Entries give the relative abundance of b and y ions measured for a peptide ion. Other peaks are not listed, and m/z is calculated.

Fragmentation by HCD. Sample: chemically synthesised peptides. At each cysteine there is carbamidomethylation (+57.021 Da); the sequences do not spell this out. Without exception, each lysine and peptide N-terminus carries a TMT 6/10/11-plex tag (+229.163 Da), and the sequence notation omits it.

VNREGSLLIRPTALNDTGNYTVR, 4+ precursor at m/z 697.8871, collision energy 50
175.119 / 1.000 <y1>
274.187 / 0.190 <y2>
300.195 / 0.080 <b3^2>
326.674 / 0.020 <y5^2>
329.239 / 0.320 <b1>
364.716 / 0.030 <b4^2>
375.235 / 0.140 <y3>
393.227 / 0.030 <b5^2>
436.743 / 0.220 <b6^2>
443.282 / 0.210 <b2>
493.285 / 0.420 <b7^2>
522.649 / 0.040 <b12^3>
538.298 / 0.120 <y4>
546.328 / 0.050 <b13^3>
549.827 / 0.520 <b8^2>
584.023 / 0.040 <b14^3>
599.383 / 0.040 <b3>
606.369 / 0.170 <b9^2>
612.304 / 0.050 <y11^2>
622.037 / 0.050 <b15^3>
652.341 / 0.060 <y5>
660.379 / 0.130 <b16^3>
684.420 / 0.030 <b10^2>
709.363 / 0.190 <y6>
728.425 / 0.040 <b4>
783.470 / 0.040 <b12^2>
785.447 / 0.030 <b5>
810.410 / 0.390 <y7>
818.988 / 0.030 <b13^2>
872.479 / 0.060 <b6>
875.530 / 0.030 <b14^2>
902.489 / 0.030 <y16^2>
925.437 / 0.080 <y8>
932.552 / 0.040 <b15^2>
985.563 / 0.130 <b7>
990.065 / 0.060 <b16^2>
1039.480 / 0.080 <y9>
1098.647 / 0.130 <b8>
1152.564 / 0.030 <y10>
1211.731 / 0.060 <b9>
1223.601 / 0.030 <y11>
1421.702 / 0.050 <y13>

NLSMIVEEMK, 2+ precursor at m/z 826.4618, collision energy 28
344.213 / 0.600 <b1>
376.276 / 0.680 <y1>
457.297 / 1.000 <b2>
507.316 / 0.580 <y2>
544.329 / 0.550 <b3>
636.359 / 0.620 <y3>
675.370 / 0.700 <b4>
765.401 / 0.700 <y4>
788.454 / 0.970 <b5>
864.470 / 0.920 <y5>
887.522 / 0.730 <b6>
977.554 / 0.450 <y6>
1016.565 / 0.450 <b7>
1145.607 / 0.440 <b8>
1195.626 / 0.670 <y8>
1308.710 / 0.340 <y9>

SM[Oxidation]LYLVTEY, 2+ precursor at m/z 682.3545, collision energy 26
182.081 / 0.110 <y1>
311.124 / 0.070 <y2>
412.171 / 0.130 <y3>
464.238 / 0.020 <b2>
511.240 / 0.030 <y4>
577.322 / 0.150 <b3>
740.385 / 0.670 <b4>
853.469 / 1.000 <b5>
952.538 / 0.840 <b6>
1053.585 / 0.290 <b7>
1182.628 / 0.100 <b8>

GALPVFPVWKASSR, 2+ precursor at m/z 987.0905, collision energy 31
175.119 / 0.095 <y1>
287.192 / 0.095 <b1>
358.229 / 0.333 <b2>
471.313 / 1.000 <b3>
667.434 / 0.190 <b5>
751.938 / 0.190 <y11^2>
808.480 / 0.048 <y12^2>
814.502 / 0.238 <b6>
900.035 / 0.095 <b13^2>
963.557 / 0.048 <y6>
1159.678 / 0.381 <y8>
1306.747 / 0.190 <y9>
1405.815 / 0.048 <y10>
1502.868 / 0.857 <y11>
1615.952 / 0.048 <y12>

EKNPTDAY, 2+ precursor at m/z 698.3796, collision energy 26
359.213 / 0.020 <b1>
514.811 / 0.080 <b5^2>
566.246 / 0.030 <y5>
572.324 / 1.000 <b6^2>
607.843 / 0.270 <b7^2>
716.471 / 0.010 <b2>
830.514 / 0.050 <b3>
1037.547 / 0.020 <y7>

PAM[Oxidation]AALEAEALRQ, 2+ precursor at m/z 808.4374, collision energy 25
147.076 / 0.090 <y1>
303.178 / 0.050 <y2>
398.260 / 0.180 <b2>
487.299 / 0.520 <y4>
545.295 / 0.140 <b3>
616.333 / 0.140 <b4>
687.370 / 0.600 <b5>
735.403 / 1.000 <b12^2>
816.421 / 0.110 <y7>
929.505 / 0.440 <y8>
1000.542 / 0.190 <y9>
1071.579 / 0.220 <y10>
1200.613 / 0.090 <b10>
1218.615 / 0.130 <y11>
1313.697 / 0.070 <b11>

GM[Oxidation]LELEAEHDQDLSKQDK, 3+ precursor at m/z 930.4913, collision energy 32
287.192 / 0.110 <b1>
376.276 / 1.000 <y1>
434.227 / 0.090 <b2>
488.813 / 0.080 <y4^2>
491.303 / 0.130 <y2>
532.329 / 0.170 <y5^2>
547.311 / 0.080 <b3>
588.871 / 0.960 <y6^2>
619.361 / 0.240 <y3>
646.385 / 0.080 <y7^2>
676.354 / 0.180 <b4>
685.827 / 0.080 <b10^2>
710.414 / 0.740 <y8^2>
749.856 / 0.080 <b11^2>
767.927 / 0.260 <y9^2>
789.438 / 0.090 <b5>
807.369 / 0.160 <b12^2>
836.457 / 0.460 <y10^2>
900.978 / 0.110 <y11^2>
918.480 / 0.200 <b6>
936.497 / 0.240 <y12^2>
976.619 / 0.100 <y4>
989.518 / 0.090 <b7>
1001.018 / 0.150 <y13^2>
1057.560 / 0.200 <y14^2>
1063.651 / 0.220 <y5>
1086.056 / 0.060 <b15^2>
1118.560 / 0.270 <b8>
1122.081 / 0.120 <y15^2>
1150.086 / 0.050 <b16^2>
1178.623 / 0.150 <y16^2>
1207.599 / 0.240 <b17^2>
1291.762 / 0.140 <y7>
1370.646 / 0.110 <b10>
1419.821 / 0.070 <y8>
1534.848 / 0.060 <y9>
1613.731 / 0.090 <b12>

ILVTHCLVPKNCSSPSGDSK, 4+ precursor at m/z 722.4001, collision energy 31
343.254 / 0.014 <b1>
376.276 / 0.043 <y1>
397.260 / 0.100 <b5^2>
410.224 / 0.129 <y6^2>
453.740 / 0.014 <y7^2>
456.338 / 0.014 <b2>
477.276 / 0.386 <b6^2>
533.818 / 0.329 <b7^2>
555.407 / 0.043 <b3>
574.635 / 0.029 <y12^3>
583.352 / 0.271 <b8^2>
632.032 / 0.014 <b12^3>
635.356 / 0.071 <y4>
656.454 / 0.129 <b4>
690.053 / 0.043 <b14^3>
744.382 / 0.029 <y16^3>
751.415 / 0.014 <b16^3>
793.513 / 0.057 <b5>
808.764 / 0.014 <b18^3>
812.922 / 0.014 <y11^2>
819.441 / 0.186 <y6>
861.448 / 1.000 <y12^2>
906.473 / 0.043 <y7>
910.982 / 0.143 <y13^2>
953.544 / 0.014 <b6>
967.524 / 0.114 <y14^2>
991.060 / 0.014 <b13^2>
993.505 / 0.029 <y8>
1034.576 / 0.057 <b14^2>
1047.540 / 0.100 <y15^2>
1066.628 / 0.014 <b7>
1165.696 / 0.029 <b8>
1267.579 / 0.014 <y10>

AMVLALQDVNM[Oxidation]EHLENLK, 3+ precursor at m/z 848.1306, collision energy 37
301.207 / 0.250 <b1>
302.205 / 0.030 <y3^2>
376.276 / 0.760 <y1>
432.248 / 0.310 <b2>
489.360 / 0.280 <y2>
491.798 / 0.290 <y6^2>
531.316 / 0.500 <b3>
556.319 / 0.030 <y7^2>
603.403 / 0.450 <y3>
629.837 / 0.020 <y8^2>
644.400 / 0.600 <b4>
686.858 / 0.030 <y9^2>
715.437 / 1.000 <b5>
732.445 / 0.920 <y4>
736.392 / 0.040 <y10^2>
828.521 / 0.490 <b6>
845.529 / 0.780 <y5>
849.431 / 0.090 <b13^2>
905.973 / 0.020 <b14^2>
956.580 / 0.190 <b7>
970.495 / 0.030 <b15^2>
982.588 / 0.330 <y6>
1071.607 / 0.480 <b8>
1111.631 / 0.130 <y7>
1170.675 / 0.140 <b9>
1284.718 / 0.090 <b10>
1560.796 / 0.040 <b12>

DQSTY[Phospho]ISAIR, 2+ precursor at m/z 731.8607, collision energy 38
175.119 / 1.000 <y1>
288.203 / 0.190 <y2>
345.197 / 0.720 <b1>
359.240 / 0.120 <y3>
446.272 / 0.180 <y4>
473.256 / 0.260 <b2>
559.356 / 0.060 <y5>
560.288 / 0.120 <b3>
661.335 / 0.260 <b4>
802.386 / 0.050 <y6>
903.434 / 0.100 <y7>
904.365 / 0.300 <b5>
990.466 / 0.230 <y8>
1017.449 / 0.130 <b6>
1104.481 / 0.110 <b7>
1118.524 / 0.060 <y9>
1175.518 / 0.150 <b8>
1288.602 / 0.210 <b9>

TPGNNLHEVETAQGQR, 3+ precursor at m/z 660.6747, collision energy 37
175.119 / 0.150 <y1>
303.178 / 0.020 <y2>
331.218 / 0.350 <b1>
360.199 / 0.070 <y3>
482.264 / 0.390 <b7^2>
485.292 / 0.100 <b3>
488.258 / 0.070 <y4>
546.785 / 0.520 <b8^2>
559.295 / 0.130 <y5>
577.781 / 0.190 <y10^2>
596.320 / 0.110 <b9^2>
599.335 / 0.360 <b4>
634.323 / 0.020 <y11^2>
660.342 / 0.370 <y6>
660.841 / 0.100 <b10^2>
711.365 / 0.030 <b11^2>
713.378 / 1.000 <b5>
746.883 / 0.010 <b12^2>
789.385 / 0.470 <y7>
825.403 / 0.110 <y15^2>
826.462 / 0.780 <b6>
888.453 / 0.720 <y8>
963.521 / 0.020 <b7>
1017.496 / 0.720 <y9>
1154.555 / 0.320 <y10>
1267.639 / 0.020 <y11>